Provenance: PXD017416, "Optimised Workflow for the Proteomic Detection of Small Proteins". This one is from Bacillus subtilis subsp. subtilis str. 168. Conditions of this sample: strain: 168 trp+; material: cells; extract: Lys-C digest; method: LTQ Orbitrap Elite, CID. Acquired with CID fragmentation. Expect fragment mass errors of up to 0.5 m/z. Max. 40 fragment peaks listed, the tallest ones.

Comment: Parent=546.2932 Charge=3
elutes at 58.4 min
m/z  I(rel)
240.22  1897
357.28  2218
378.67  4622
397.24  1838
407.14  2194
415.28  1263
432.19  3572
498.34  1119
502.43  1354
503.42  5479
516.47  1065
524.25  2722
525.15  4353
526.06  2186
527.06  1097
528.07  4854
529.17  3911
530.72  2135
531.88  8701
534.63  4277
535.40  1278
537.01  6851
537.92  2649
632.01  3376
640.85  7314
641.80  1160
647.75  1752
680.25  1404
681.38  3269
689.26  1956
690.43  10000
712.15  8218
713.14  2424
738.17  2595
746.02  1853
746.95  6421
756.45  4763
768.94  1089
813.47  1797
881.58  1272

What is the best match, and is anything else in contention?
(+43.01)-TLVTHQTGPDGQVIK
Probability correct: 0.85
Runners-up: none in contention

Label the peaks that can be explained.
240.22 b2-H2O, 357.28 b3, 378.67 y7^2, 407.14 y8^2, 498.34 y14^3, 640.85 y12^2, 689.26 b13^2, 690.43 y13^2, 746.02 b14^2, 746.95 y14^2, 756.45 y7, 813.47 y8, 881.58 b8

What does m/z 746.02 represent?
Peak at m/z 746.02, assigned b14^2: the first 14 residues (TLVTHQTGPDGQVI), charge 2+.